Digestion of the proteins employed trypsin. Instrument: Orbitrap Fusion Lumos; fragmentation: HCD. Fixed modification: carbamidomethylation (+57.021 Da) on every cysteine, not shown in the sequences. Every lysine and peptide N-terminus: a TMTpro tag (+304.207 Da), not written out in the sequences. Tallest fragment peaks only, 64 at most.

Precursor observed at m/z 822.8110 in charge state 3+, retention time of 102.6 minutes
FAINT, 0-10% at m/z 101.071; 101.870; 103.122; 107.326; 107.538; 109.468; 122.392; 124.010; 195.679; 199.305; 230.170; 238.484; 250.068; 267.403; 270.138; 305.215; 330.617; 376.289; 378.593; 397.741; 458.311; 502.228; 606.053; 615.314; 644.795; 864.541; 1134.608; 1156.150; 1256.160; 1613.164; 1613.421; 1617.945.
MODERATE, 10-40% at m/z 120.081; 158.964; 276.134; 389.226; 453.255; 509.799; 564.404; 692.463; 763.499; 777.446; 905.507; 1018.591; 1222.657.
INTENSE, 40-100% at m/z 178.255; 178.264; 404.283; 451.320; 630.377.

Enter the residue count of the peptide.
It contains 17 residues.

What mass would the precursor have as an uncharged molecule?
Subtract 1.00728 from the m/z and multiply the result by 3: 2465.411 Da.

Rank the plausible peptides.
VPEFQLLIGDDATAQLK (99%)

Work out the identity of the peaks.
Imm-Q at 101.07, Imm-F at 120.08, int FQ at 276.13, cleaved tag at 305.22, a1 at 376.29, b1 at 404.28, y1 at 451.32, int PEFQ at 502.23, y2 at 564.40, int PEFQL at 615.31, b3 at 630.38, y3 at 692.46, y4 at 763.50, b4 at 777.45, y5 at 864.54, b5 at 905.51, b6 at 1018.59, y9 at 1222.66

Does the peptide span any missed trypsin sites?
Missed cleavages: none.